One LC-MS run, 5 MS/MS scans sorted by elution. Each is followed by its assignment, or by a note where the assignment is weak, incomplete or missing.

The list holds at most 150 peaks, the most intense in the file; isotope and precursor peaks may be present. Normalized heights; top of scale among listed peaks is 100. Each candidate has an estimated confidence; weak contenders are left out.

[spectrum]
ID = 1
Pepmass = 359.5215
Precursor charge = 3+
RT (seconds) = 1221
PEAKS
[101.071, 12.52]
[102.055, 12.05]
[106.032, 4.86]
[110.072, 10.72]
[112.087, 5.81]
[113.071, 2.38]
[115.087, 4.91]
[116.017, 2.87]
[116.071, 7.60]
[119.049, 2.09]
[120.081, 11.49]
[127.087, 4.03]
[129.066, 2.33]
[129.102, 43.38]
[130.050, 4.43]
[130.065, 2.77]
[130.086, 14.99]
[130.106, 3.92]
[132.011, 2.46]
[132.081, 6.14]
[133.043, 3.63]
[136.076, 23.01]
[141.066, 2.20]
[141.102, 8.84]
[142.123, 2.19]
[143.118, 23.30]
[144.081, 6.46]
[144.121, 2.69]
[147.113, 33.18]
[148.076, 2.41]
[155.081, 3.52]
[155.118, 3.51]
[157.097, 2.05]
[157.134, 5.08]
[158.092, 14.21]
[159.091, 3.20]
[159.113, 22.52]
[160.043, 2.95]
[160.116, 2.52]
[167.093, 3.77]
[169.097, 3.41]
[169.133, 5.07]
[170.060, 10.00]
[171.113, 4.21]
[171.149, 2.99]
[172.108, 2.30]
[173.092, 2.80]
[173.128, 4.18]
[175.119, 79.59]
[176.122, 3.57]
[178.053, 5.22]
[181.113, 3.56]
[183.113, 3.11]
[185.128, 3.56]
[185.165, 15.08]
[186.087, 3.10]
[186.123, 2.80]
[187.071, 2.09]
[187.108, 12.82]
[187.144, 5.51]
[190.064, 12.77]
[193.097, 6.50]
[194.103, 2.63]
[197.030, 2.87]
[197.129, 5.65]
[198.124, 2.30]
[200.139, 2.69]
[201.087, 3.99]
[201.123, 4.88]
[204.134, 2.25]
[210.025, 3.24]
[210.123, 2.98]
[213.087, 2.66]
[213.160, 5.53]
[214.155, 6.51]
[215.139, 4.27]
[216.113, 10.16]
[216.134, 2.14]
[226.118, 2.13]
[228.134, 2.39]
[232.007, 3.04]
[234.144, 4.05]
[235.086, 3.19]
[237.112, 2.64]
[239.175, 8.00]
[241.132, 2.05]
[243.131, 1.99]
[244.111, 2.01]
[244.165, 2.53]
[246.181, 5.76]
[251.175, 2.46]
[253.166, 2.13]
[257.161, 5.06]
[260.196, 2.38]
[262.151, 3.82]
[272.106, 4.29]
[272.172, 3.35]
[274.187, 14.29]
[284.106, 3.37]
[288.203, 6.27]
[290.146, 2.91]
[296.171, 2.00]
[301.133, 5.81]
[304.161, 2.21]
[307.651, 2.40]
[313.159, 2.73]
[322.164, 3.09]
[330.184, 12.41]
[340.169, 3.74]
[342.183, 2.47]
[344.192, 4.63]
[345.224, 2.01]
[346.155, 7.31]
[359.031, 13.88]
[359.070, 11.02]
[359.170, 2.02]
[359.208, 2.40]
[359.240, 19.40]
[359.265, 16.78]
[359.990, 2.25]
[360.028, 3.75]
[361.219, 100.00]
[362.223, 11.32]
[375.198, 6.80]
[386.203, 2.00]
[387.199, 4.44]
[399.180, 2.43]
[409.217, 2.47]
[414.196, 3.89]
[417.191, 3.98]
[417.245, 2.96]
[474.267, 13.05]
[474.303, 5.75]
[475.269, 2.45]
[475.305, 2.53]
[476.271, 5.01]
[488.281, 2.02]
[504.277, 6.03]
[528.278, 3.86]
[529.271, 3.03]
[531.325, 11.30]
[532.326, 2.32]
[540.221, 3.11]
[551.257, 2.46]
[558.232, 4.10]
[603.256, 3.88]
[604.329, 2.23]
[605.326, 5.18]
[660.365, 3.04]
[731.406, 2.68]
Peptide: [+57.0215]-C[+57.0215]KAEGISVR, 60% or C[+57.0215]K[+57.0215]AEGISVR, 15% or anything else, 25%
These differ only in where the modification sits.
Neutral mass: 1075.543 Da
Annotated peaks, taking the likeliest candidate: 175.119 [y1], 274.187 [y2], 361.219 [y3], 181.113 [y3(2+)], 474.303 [y4], 531.325 [y5], 660.365 [y6], 731.406 [y7], 346.155 [b2], 417.191 [b3], 603.256 [b5], 158.092 [y1-17], 257.161 [y2-17], 344.192 [y3-17], 172.108 [y3-18(2+)], 399.180 [b3-18], 190.064 [a1], 386.203 [int. KAEG], 102.055 [imm. E], 112.087 [imm. R-17], 133.043 [imm. C(cam)], 176.122 [y1 isotope], 362.223 [y3 isotope], 475.305 [y4 isotope], 532.326 [y5 isotope]

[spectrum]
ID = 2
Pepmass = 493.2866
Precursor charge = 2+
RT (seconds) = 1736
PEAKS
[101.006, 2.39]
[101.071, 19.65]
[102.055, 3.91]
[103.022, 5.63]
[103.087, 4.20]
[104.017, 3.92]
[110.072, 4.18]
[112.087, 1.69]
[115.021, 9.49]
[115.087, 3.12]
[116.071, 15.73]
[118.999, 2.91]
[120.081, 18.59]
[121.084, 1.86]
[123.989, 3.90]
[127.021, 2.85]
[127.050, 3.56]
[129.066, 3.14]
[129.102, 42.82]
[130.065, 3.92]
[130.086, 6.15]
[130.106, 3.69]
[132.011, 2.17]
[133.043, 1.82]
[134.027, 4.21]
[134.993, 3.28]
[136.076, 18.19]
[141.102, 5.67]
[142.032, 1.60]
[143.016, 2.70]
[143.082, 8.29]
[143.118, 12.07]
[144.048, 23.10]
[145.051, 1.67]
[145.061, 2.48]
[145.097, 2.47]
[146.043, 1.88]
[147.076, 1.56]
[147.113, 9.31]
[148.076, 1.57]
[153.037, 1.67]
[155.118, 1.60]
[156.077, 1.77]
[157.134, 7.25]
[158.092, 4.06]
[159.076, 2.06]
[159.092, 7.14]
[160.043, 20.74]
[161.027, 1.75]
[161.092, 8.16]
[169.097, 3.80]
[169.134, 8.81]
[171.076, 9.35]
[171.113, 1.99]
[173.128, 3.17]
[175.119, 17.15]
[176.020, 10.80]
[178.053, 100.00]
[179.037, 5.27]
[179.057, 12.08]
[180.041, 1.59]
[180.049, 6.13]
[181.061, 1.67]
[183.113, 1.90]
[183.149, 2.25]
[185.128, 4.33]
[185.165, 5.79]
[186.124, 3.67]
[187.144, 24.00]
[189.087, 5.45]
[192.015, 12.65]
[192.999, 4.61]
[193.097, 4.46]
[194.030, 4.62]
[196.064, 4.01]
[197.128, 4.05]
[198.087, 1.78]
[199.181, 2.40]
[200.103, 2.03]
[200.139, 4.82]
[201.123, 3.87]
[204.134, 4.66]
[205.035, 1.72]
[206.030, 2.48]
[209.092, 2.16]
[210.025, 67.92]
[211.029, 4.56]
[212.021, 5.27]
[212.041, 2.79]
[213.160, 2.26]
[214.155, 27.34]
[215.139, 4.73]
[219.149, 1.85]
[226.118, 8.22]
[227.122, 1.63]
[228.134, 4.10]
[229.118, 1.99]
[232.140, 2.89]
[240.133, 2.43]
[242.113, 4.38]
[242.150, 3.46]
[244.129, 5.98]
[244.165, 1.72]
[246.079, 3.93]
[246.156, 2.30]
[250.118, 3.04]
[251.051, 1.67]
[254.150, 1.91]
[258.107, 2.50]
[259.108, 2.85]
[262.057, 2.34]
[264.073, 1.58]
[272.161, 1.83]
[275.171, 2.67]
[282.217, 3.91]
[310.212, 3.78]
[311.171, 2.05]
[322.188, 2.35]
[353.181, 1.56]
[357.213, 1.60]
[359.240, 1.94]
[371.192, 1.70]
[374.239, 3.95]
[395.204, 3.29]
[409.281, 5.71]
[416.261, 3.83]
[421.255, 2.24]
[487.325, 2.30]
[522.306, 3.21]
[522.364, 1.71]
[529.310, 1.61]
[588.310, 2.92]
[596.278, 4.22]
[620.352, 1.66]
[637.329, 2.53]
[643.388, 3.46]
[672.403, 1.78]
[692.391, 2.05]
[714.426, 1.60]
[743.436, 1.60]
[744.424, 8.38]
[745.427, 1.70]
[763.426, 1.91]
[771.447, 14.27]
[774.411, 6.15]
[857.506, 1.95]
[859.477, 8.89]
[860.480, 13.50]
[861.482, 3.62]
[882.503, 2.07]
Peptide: [+57.0215]-AIEQINLK, 40% or anything else, 60%
Neutral mass: 984.559 Da
Annotated peaks: 147.113 [y1], 374.239 [y3], 487.325 [y4], 244.165 [y4(2+)], 744.424 [y6], 857.506 [y7], 129.066 [b1], 242.150 [b2], 371.192 [b3], 129.102 [y1-18], 130.086 [y1-17], 357.213 [y3-17], 353.181 [b3-18], 101.071 [a1], 214.155 [a2], 102.055 [imm. E], 130.106 [y1-18 isotope], 745.427 [y6 isotope]

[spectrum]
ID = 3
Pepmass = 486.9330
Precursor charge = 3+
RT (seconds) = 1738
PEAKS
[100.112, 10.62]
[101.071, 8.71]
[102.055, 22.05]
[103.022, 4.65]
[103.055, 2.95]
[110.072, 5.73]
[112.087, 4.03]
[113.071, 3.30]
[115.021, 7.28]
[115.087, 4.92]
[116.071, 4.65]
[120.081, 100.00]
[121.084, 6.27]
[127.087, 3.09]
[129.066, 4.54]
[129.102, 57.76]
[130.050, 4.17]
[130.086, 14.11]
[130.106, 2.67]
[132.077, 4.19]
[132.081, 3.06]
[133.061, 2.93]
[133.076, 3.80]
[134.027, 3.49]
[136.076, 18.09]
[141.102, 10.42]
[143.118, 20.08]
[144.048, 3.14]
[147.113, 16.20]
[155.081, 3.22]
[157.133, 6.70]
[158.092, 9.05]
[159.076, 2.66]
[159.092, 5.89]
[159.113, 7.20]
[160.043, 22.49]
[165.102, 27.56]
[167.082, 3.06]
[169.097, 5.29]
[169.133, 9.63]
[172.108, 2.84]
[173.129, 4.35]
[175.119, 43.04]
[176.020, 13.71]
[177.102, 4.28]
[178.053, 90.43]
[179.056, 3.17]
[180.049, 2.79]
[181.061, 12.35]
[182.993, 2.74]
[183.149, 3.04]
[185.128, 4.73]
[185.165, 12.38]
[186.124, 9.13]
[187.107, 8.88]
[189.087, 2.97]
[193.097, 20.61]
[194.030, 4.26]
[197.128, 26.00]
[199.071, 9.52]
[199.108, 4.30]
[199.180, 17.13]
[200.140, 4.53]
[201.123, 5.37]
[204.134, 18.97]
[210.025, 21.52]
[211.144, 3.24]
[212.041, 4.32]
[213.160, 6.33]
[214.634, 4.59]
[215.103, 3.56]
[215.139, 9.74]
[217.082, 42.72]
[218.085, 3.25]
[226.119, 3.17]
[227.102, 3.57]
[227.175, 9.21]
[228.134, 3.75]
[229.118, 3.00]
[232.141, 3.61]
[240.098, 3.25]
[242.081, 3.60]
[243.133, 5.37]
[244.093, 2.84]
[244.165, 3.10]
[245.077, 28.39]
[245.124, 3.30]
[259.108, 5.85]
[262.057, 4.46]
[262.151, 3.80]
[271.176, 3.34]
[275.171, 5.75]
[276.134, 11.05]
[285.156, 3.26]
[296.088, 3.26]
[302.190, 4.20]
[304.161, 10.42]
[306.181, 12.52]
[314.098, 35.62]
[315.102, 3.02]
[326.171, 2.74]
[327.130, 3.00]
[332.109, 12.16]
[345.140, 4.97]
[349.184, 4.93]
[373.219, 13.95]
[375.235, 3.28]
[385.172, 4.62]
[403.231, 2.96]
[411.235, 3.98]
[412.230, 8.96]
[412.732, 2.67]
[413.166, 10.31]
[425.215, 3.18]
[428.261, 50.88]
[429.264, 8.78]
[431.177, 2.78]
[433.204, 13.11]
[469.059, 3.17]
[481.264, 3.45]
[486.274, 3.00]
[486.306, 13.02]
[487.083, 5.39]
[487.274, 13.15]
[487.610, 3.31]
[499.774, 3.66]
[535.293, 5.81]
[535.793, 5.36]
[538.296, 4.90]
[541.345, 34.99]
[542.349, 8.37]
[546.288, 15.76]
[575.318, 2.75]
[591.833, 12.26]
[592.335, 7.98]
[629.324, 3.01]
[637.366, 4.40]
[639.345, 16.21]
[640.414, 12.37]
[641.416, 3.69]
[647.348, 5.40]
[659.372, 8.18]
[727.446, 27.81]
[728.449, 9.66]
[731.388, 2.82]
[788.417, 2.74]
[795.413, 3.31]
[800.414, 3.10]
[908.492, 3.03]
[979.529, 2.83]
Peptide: FQLANVRPEGAAGK isolated at M+1, 80% or anything else, 20%
Neutral mass: 1457.777 Da (M+1 peak)
Annotated peaks: 147.113 [y1], 204.134 [y2], 275.171 [y3], 403.231 [y5], 629.324 [y7], 499.774 [y10(2+)], 535.293 [y11(2+)], 591.833 [y12(2+)], 276.134 [b2], 129.102 [y1-18], 130.086 [y1-17], 186.124 [y2-18], 187.107 [y2-17], 259.108 [b2-17], 101.071 [imm. Q], 102.055 [imm. E], 112.087 [imm. R-17], 120.081 [imm. F], 121.084 [imm. F isotope], 130.106 [y1-18 isotope], 535.793 [y11(2+) isotope], 592.335 [y12(2+) isotope]

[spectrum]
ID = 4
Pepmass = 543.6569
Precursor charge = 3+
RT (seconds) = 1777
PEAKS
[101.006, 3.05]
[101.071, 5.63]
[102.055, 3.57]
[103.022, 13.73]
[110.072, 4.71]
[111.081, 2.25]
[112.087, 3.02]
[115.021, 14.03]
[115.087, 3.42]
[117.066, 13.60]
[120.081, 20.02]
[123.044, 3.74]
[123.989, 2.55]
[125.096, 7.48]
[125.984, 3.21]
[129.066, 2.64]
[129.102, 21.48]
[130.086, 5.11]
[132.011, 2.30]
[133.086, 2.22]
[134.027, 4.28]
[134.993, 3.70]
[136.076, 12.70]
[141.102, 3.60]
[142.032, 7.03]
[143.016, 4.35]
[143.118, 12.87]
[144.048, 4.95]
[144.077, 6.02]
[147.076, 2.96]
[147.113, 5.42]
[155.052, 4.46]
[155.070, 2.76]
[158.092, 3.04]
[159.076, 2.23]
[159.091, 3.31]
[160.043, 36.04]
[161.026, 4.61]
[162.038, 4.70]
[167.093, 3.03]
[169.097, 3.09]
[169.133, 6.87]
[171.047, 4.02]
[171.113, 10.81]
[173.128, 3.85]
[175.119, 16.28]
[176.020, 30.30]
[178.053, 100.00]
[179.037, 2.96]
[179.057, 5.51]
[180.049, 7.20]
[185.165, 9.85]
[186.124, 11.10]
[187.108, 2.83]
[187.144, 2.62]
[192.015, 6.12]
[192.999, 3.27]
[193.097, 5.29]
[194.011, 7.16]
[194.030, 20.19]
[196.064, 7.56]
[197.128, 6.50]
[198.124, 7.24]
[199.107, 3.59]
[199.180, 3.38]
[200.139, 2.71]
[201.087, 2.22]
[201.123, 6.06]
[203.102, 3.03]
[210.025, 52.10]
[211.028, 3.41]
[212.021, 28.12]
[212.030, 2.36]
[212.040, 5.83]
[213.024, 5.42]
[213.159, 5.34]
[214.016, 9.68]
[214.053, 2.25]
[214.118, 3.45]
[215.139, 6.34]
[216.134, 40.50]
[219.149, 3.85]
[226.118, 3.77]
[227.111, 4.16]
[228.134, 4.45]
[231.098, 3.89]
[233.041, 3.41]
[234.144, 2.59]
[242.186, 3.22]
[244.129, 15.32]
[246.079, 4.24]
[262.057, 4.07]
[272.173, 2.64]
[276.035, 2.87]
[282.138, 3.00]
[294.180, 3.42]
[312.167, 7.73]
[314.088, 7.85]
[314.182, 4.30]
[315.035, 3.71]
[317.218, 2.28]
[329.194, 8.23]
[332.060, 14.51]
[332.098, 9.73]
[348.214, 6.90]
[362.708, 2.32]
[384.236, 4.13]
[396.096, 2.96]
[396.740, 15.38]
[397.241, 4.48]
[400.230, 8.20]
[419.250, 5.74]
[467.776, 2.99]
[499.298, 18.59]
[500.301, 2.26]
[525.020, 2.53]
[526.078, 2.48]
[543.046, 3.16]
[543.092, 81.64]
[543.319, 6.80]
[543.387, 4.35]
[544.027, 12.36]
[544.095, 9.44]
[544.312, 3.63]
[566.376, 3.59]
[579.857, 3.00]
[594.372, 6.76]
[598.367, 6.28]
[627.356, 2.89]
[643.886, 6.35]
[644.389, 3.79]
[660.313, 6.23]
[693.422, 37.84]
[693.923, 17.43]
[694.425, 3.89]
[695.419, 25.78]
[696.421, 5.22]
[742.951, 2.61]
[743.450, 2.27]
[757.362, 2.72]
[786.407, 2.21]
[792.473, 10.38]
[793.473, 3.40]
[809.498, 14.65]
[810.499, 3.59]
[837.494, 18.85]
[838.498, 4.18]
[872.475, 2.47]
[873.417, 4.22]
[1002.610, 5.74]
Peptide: [+57.0215]-SVVQRPLPPVVAPGR, 60% or anything else, 40%
Neutral mass: 1627.949 Da
Annotated peaks: 175.119 [y1], 329.194 [y3], 400.230 [y4], 499.298 [y5], 598.367 [y6], 695.419 [y7], 348.214 [y7(2+)], 792.473 [y8], 396.740 [y8(2+)], 1002.610 [y10], 579.857 [y11(2+)], 643.886 [y12(2+)], 693.422 [y13(2+)], 742.951 [y14(2+)], 244.129 [b2], 627.356 [b5], 314.182 [b5(2+)], 362.708 [b6(2+)], 837.494 [b7], 419.250 [b7(2+)], 467.776 [b8(2+)], 158.092 [y1-17], 312.167 [y3-17], 226.118 [b2-18], 117.066 [a1], 216.134 [a2], 809.498 [a7], 294.180 [int. PPV], 384.236 [int. VQR], 101.071 [imm. Q], 112.087 [imm. R-17], 397.241 [y8(2+) isotope], 500.301 [y5 isotope], 644.389 [y12(2+) isotope], 693.923 [y13(2+) isotope], 694.425 [y13(2+) 2nd isotope], 696.421 [y7 isotope], 743.450 [y14(2+) isotope], 793.473 [y8 isotope], 810.499 [a7 isotope], 838.498 [b7 isotope]

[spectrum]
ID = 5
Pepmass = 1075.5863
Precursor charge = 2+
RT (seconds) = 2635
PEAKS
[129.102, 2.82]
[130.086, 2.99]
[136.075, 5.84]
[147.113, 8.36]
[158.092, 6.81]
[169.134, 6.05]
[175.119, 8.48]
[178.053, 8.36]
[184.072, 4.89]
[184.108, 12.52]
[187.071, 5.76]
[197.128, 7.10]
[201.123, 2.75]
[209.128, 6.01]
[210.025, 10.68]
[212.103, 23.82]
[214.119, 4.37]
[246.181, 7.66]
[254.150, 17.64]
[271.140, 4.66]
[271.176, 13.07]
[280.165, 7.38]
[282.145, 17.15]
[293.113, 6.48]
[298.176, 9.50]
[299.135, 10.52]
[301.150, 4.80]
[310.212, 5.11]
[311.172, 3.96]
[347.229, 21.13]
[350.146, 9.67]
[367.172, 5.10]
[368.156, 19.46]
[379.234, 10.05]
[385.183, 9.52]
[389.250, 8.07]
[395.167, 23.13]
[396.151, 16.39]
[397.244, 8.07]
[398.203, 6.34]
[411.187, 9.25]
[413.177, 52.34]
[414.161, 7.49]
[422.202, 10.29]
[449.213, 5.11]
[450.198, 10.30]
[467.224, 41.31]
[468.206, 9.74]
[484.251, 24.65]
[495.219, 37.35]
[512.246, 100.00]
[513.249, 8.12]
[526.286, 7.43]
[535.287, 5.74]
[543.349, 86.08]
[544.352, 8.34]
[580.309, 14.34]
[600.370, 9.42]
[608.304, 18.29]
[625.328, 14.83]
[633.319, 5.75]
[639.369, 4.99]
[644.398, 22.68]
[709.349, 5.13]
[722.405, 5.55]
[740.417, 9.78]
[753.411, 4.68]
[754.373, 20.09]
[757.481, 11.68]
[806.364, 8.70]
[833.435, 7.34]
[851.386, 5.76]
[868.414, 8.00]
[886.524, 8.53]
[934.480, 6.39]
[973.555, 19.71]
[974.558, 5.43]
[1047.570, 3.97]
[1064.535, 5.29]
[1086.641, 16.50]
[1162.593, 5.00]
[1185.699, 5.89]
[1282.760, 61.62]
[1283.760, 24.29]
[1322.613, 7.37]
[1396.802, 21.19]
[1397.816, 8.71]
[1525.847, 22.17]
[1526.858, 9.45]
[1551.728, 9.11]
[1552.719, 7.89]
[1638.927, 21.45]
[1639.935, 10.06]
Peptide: [+57.0215]-GPSNVIENPVLSELTPVTVK, 65% or anything else, 35%
Neutral mass: 2149.158 Da
Annotated peaks: 147.113 [y1], 246.181 [y2], 347.229 [y3], 543.349 [y5], 644.398 [y6], 757.481 [y7], 886.524 [y8], 973.555 [y9], 1086.641 [y10], 1185.699 [y11], 1282.760 [y12], 1396.802 [y13], 1525.847 [y14], 1638.927 [y15], 212.103 [b2], 299.135 [b3], 413.177 [b4], 512.246 [b5], 625.328 [b6], 754.373 [b7], 868.414 [b8], 1064.535 [b10], 129.102 [y1-18], 130.086 [y1-17], 395.167 [b4-18], 396.151 [b4-17], 495.219 [b5-17], 608.304 [b6-17], 851.386 [b8-17], 184.108 [a2], 271.140 [a3], 385.183 [a4], 484.251 [a5], 169.134 [int. PV-28], 197.128 [int. PV], 201.123 [int. LS], 214.119 [int. NV], 280.165 [int. TPV-18], 298.176 [int. TPV], 301.150 [int. SNV], 310.212 [int. PVL], 311.172 [int. NPV], 397.244 [int. PVLS], 398.203 [int. PSNV], 526.286 [int. PVLSE], 639.369 [int. PVLSEL], 513.249 [b5 isotope], 544.352 [y5 isotope], 974.558 [y9 isotope], 1283.760 [y12 isotope], 1397.816 [y13 isotope], 1526.858 [y14 isotope], 1639.935 [y15 isotope]

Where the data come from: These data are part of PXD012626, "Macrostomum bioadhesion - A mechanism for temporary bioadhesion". The biological source of the sample is Macrostomum lignano. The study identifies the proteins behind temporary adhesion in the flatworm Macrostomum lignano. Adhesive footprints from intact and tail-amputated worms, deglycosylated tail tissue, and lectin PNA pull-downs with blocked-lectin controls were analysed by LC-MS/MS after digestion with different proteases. Recorded for this sample: strain: DV1; material: adhesive footprints. Proteolysis was carried out with trypsin. MS instrument: Q Exactive | fragmentation: HCD.